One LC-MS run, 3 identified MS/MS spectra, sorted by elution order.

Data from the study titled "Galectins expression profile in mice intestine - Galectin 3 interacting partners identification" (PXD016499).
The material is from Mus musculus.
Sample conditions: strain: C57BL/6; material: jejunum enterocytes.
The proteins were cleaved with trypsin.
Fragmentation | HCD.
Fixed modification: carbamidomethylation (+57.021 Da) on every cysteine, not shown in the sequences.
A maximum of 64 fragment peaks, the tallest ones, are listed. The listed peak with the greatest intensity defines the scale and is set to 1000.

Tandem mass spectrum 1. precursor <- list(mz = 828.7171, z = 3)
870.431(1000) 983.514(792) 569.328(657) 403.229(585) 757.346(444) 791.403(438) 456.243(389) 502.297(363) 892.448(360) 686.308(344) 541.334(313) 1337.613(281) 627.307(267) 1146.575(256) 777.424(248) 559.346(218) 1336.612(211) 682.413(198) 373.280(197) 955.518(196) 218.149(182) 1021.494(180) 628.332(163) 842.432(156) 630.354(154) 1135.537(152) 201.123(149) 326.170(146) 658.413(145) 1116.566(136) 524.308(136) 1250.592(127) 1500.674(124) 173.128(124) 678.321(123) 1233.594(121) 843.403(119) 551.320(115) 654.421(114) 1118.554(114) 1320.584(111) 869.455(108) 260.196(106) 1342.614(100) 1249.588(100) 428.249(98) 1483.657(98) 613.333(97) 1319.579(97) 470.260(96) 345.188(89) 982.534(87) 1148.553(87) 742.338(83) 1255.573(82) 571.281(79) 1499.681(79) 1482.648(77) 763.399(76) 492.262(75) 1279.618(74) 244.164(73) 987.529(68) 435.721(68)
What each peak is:
mz,ion
244.164,y2
627.307,y6
742.338,y7
678.321,b6
791.403,b7
987.529,b9
1116.566,b10
1279.618,b11
870.431,b8-H2O
435.721,b8-H2O^2+
Candidates:
#1 HISPDQLPVEYGGTM(+15.99)TDPDGNPK	0.90
Precursor error: +0.8 ppm | Backbone bonds with an ion: 8 of 22 | Source protein: SEC14-like protein 2 (Sec14l2, Q99J08) | Location: 231-253 | Organism: Mus musculus
Likely also present: TSRPENAIIYSNNEDFQVGQAK (3+, m/z 827.74): y2 218.149, b3 345.188, y4 403.229, y5 502.297, b5 571.281, y6 630.354, y7 777.424, y8 892.448, b9 982.534, y9 1021.494, y10 1135.537, y12 1336.612, y13 1499.681

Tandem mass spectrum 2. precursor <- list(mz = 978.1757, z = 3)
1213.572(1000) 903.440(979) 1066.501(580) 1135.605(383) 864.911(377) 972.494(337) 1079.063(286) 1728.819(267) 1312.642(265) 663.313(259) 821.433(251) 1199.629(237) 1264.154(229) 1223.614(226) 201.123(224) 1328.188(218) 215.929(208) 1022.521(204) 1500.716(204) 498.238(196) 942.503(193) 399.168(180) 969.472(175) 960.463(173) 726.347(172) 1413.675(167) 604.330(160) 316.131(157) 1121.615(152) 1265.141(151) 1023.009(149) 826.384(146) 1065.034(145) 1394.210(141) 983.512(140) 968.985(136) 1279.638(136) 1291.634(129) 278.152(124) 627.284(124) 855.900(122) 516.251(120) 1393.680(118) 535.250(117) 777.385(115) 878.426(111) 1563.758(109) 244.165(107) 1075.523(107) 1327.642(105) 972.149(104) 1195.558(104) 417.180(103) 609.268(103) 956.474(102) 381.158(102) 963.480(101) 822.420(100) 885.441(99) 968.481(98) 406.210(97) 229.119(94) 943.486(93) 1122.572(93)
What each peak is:
mz,ion
278.152,y2
406.210,y3
535.250,y4
663.313,y5
1291.634,y10
821.433,b14^2+
942.503,b16^2+
1022.521,b17^2+
1079.063,b18^2+
1135.605,b19^2+
1199.629,b20^2+
1264.154,b21^2+
1328.188,b22^2+
1393.680,b23^2+
516.251,y8-H2O^2+
1279.638,y21-H2O^2+
972.149,precursor-H2O^3+
972.494,precursor-NH3^3+
Candidates:
#1 RVTQILQSPAFREDLECLIQEQMK	0.90
Precursor error: +3.6 ppm | Backbone bonds with an ion: 9 of 23 | Source protein: Gamma-adducin (Add3, Q9QYB5) | Location: 57-80 | Organism: Mus musculus

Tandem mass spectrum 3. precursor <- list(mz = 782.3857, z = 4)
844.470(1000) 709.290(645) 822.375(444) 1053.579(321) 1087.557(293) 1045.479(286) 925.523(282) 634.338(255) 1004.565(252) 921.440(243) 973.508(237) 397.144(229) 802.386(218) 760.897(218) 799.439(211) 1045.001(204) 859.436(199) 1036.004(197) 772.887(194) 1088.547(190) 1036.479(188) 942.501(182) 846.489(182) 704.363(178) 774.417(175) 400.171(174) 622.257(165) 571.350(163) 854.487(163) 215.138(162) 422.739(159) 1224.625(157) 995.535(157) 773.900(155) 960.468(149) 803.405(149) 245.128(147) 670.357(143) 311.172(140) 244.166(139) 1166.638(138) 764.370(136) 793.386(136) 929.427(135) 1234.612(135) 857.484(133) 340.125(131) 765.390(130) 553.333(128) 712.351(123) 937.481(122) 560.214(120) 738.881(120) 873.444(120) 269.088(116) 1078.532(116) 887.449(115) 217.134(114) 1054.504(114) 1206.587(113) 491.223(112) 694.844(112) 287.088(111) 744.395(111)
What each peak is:
mz,ion
622.257,y5
709.290,y6
822.375,y7
921.440,y8
491.223,b4
694.844,b11^2+
802.386,b13^2+
793.386,b13-H2O^2+
1045.479,b18-NH3^2+
Candidates:
#1 (-17.03)-QIHEEEIRELQSQISDTSVVLSMDNSR	0.90
Precursor error: +6.4 ppm | Backbone bonds with an ion: 7 of 26 | Source protein: Keratin, type II cytoskeletal 8 (Krt8, P11679) | Location: 232-258 | Organism: Mus musculus